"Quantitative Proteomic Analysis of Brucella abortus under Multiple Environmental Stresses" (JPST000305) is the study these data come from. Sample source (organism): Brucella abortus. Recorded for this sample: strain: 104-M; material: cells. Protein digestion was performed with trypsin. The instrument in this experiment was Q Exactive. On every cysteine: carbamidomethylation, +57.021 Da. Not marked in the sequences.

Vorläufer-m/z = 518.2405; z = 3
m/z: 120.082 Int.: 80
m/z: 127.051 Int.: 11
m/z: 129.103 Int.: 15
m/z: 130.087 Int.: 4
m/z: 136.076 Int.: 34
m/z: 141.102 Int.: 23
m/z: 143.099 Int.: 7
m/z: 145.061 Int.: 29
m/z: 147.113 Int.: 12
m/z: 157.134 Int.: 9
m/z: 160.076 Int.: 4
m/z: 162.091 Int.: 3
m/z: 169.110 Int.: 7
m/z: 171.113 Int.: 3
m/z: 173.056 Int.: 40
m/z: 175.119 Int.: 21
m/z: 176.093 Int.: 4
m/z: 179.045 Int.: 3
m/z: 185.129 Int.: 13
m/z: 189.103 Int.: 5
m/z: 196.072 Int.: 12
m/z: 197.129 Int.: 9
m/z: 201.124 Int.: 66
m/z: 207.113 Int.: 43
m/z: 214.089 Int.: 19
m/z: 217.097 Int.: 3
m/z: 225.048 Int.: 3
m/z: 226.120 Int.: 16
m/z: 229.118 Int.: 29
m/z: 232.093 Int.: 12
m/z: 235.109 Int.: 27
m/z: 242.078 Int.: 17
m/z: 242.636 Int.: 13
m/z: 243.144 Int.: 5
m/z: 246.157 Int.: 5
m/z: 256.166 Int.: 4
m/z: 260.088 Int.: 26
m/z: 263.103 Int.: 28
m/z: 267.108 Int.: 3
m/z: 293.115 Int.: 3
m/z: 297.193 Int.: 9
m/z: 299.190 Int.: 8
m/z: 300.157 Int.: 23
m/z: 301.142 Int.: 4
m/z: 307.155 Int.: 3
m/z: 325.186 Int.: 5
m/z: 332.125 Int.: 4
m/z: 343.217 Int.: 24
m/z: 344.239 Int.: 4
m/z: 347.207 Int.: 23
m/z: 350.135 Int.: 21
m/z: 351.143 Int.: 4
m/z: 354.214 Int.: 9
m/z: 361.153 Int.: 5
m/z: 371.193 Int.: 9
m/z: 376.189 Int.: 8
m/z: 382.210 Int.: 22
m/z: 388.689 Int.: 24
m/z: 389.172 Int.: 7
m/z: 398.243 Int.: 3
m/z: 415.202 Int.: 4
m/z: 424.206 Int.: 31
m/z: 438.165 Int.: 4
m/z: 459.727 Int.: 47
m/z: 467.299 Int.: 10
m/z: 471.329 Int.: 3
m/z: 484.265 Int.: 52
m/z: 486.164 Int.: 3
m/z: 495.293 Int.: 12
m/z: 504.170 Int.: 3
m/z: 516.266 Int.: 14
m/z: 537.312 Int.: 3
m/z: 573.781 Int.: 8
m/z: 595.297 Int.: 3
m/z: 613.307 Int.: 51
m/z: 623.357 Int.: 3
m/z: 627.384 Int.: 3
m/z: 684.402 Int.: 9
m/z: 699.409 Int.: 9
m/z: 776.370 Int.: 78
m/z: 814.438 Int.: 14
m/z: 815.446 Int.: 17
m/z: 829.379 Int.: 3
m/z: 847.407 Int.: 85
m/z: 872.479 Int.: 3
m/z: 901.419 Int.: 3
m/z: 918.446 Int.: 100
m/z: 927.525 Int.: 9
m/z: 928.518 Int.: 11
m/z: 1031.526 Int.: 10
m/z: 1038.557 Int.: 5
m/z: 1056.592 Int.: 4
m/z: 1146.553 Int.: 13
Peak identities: {"y1": 175.119, "y2": 246.157, "y3": 347.207, "y4": 484.265, "y4++": 242.636, "y5": 613.307, "y5++": 307.155, "y6": 776.370, "y6++": 388.689, "y7": 847.407, "y7++": 424.206, "y8": 918.446, "y8++": 459.727, "y9": 1031.526, "y9++": 516.266, "y10": 1146.553, "y10++": 573.781, "b2": 173.056, "b3": 260.088, "y5-H2O": 595.297, "y7-H2O++": 415.202, "y8-NH3": 901.419, "b3-H2O": 242.078, "b5-H2O": 504.170, "a2": 145.061, "a3": 232.093, "internal-IA-CO": 157.134, "internal-IA": 185.129, "internal-DI-CO": 201.124, "internal-SF-CO": 207.113, "internal-SF-H2O": 217.097, "internal-DI": 229.118, "internal-SF": 235.109, "internal-IAA": 256.166, "internal-FD": 263.103, "internal-EH": 267.108, "internal-YE": 293.115, "internal-DIA": 300.157, "internal-SFD-H2O": 332.125, "internal-SFD": 350.135, "internal-DIAA": 371.193, "internal-FDI": 376.189, "F immonium": 120.082, "Y immonium": 136.076}
Rank 1: DGSFDIAAYEHTAR 99%
Modified residues: none | Error: +2.8 ppm | Intensity explained: 74% | Bonds covered: 12 of 13 | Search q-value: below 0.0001 | Protein's organism: Brucella abortus | Measured neutral mass: 1551.700 Da | Order not shown by the fragments: D1-G2